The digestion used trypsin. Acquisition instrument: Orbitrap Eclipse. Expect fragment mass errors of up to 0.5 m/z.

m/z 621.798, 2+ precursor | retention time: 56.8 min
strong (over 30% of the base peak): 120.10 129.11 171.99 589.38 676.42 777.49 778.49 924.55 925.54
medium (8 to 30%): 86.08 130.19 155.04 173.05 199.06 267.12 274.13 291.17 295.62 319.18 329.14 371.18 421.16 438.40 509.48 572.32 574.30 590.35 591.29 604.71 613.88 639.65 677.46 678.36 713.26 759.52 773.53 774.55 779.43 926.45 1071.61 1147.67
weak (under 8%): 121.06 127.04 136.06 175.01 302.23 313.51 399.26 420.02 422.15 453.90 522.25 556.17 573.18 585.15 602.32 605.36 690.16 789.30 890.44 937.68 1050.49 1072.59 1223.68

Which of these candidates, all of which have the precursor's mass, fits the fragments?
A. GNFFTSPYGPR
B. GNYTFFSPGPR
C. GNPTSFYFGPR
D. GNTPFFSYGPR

(A)
How many b and y ions match? 10 for A, 4 for B, 6 for C and 4 for D.

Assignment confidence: 99%
Labelled peaks:
mz,ion
120.10,imm F
136.06,imm Y
155.04,b2-NH3
171.99,b2
291.17,a3
302.23,b3-NH3
319.18,b3
329.14,y3
453.90,y8-H2O(2+)
572.32,y5-NH3
589.38,y5
676.42,y6
677.46,y6+i
759.52,y7-H2O
777.49,y7
778.49,y7+i
924.55,y8
1050.49,b10-H2O
1071.61,y9
1072.59,y9+i